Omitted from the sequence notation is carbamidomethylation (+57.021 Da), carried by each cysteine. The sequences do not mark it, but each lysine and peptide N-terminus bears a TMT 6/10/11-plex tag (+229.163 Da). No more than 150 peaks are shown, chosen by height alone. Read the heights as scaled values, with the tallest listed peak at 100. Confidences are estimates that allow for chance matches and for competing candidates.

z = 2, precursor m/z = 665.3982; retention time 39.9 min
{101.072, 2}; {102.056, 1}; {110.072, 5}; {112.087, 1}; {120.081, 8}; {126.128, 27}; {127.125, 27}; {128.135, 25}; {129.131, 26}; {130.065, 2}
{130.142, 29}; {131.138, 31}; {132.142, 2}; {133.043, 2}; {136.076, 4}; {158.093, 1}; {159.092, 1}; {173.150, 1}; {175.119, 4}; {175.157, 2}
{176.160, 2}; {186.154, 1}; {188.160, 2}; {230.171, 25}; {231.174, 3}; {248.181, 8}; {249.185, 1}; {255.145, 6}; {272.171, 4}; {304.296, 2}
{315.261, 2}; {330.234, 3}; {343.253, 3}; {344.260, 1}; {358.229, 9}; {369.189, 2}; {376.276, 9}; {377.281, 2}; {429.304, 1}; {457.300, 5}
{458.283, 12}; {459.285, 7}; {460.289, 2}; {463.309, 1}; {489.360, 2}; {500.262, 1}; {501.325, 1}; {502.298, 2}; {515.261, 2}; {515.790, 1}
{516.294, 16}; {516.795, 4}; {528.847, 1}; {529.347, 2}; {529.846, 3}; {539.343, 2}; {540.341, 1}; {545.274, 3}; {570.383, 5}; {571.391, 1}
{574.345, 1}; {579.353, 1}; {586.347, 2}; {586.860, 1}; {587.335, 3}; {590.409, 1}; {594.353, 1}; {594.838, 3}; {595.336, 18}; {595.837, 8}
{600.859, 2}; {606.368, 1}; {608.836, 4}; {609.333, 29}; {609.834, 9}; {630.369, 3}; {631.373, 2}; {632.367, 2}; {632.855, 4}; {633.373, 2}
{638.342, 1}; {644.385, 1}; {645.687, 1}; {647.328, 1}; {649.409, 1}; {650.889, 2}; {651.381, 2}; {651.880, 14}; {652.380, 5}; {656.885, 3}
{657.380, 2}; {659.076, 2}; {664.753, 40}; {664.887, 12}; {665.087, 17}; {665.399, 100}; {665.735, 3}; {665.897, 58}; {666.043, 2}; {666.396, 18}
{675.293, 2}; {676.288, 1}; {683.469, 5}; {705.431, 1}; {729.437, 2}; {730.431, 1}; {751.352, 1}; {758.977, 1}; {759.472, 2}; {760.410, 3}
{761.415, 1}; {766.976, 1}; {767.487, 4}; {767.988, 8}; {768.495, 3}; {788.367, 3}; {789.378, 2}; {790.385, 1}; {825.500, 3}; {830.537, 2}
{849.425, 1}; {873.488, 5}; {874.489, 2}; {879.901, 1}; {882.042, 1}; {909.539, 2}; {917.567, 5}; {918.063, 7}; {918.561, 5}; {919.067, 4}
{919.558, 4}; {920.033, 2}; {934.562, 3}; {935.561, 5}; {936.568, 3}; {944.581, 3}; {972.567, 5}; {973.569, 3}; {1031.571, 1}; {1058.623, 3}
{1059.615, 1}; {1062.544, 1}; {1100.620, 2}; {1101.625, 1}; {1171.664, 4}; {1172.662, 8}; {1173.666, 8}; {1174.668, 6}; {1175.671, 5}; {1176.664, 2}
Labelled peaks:
101.072  Q immonium
112.087  R-NH3 immonium
120.081  F immonium
126.128  tag reporter
127.125  tag reporter
128.135  tag reporter
129.131  tag reporter
130.142  tag reporter
131.138  tag reporter
132.142  tag reporter 13C
158.093  y1-NH3
175.119  y1
230.171  intact tag
231.174  intact tag 13C
255.145  y2-NH3
272.171  y2
330.234  a1
358.229  b1
369.189  y3-NH3
429.304  a2
457.300  b2
500.262  y4
570.383  b3
571.391  b3 13C
647.328  y5
656.885  precursor-NH3(2+)
665.399  precursor(2+)
665.897  precursor(2+) 13C
666.396  precursor(2+) 13C2
683.469  b4
760.410  y6
761.415  y6 13C
830.537  b5
873.488  y7
874.489  y7 13C
944.581  b6
972.567  y8
973.569  y8 13C
1058.623  b7
Proposed sequence: QVLLFNNPR
How sure: 99%
Mods: only the fixed ones
Molecular formula: C58[13C]4H101N16[15N]O15
Calculated monoisotopic mass: 1328.7768 Da
Bonds covered: 8 of 8
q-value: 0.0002
Measured neutral mass: 1328.782 Da
Residues whose order the peaks leave open: none
Probable co-eluting peptide: TAVEVCNSILCPENR, 3+, precursor 664.34. Ions: b3 501.325, y4 515.261, b4 630.369, y5 675.293, b5 729.437

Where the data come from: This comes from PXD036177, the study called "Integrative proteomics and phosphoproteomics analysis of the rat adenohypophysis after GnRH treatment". The origin of the sample is Rattus norvegicus. Recorded for this sample: material: adenohypophysis; multiplexed conditions: negative control and GnRH (gonadorelin) treated. Cleaved with trypsin. Spectra were acquired by HCD fragmentation; the instrument was Q Exactive HF.